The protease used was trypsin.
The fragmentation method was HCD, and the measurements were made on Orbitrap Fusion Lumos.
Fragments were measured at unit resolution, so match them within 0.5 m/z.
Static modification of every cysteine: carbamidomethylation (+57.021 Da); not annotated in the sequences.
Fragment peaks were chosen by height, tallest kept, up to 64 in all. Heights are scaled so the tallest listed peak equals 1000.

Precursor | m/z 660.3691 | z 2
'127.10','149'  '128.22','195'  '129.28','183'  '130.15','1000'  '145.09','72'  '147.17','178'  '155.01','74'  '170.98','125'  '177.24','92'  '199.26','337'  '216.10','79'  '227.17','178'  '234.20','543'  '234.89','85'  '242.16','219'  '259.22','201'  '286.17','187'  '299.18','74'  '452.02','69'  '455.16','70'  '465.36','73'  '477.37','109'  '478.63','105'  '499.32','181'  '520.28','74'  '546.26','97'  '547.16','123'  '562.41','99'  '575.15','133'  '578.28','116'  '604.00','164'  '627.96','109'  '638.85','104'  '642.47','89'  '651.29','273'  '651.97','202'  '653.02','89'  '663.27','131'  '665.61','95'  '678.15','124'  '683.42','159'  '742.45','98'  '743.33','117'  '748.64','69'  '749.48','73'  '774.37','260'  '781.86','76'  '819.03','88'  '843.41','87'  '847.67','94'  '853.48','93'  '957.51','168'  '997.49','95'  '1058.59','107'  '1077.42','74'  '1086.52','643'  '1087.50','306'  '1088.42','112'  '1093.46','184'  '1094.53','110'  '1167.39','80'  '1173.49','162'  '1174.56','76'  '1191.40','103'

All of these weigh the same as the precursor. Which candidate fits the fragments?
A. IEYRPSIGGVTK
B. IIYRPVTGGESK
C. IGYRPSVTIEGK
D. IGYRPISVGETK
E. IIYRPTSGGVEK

(B)

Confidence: high, 99%
Labelled peaks:
mz,ion
130.15,y1-NH3
1086.52,b10
234.20,y2
199.26,a2
1087.50,b10 isotope
651.29,p-H2O^2
774.37,y8
1093.46,y10
147.17,y1
227.17,b2
957.51,b9
604.00,y11^2
1173.49,b11
547.16,y10^2
578.28,y6
1094.53,y10 isotope
477.37,y5
742.45,b6
546.26,b4
843.41,b7
216.10,y2-H2O
1174.56,b11 isotope